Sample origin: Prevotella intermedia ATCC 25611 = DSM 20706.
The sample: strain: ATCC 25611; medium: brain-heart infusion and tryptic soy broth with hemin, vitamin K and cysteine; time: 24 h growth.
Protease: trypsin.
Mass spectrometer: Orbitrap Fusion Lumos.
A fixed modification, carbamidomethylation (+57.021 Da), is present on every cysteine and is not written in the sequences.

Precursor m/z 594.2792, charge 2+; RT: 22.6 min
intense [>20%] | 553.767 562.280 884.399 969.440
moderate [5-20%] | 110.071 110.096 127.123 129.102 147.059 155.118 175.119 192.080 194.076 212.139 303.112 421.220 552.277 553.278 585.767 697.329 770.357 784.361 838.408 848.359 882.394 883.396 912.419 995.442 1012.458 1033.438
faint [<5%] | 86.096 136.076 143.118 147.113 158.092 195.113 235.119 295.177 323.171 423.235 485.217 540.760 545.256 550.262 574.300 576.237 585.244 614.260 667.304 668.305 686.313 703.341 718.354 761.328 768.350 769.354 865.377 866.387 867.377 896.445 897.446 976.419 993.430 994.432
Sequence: (+26.02)-KGQSFEYM(+15.99)R (prob. 90%)
PTMs: an acetaldehyde adduct on the N-terminus and oxidation on M8; Mass error: -0.2 ppm; Matched intensity: 48%; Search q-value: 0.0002; Organism: Prevotella intermedia; Measured neutral mass: 1186.544 Da
Peak assignments: 175.119 [y1] | 485.217 [y3] | 614.260 [y4] | 761.328 [y5] | 848.359 [y6] | 976.419 [y7] | 1033.438 [y8] | 155.118 [b1] | 212.139 [b2] | 574.300 [b5] | 703.341 [b6] | 158.092 [y1-17] | 421.220 [y3-64] | 550.262 [y4-64] | 697.329 [y5-64] | 784.361 [y6-64] | 912.419 [y7-64] | 969.440 [y8-64] | 195.113 [b2-17] | 323.171 [b3-17] | 686.313 [b6-17] | 127.123 [a1] | 562.280 [precursor-64^2] | 585.767 [precursor-17^2] | 136.076 [Y immonium]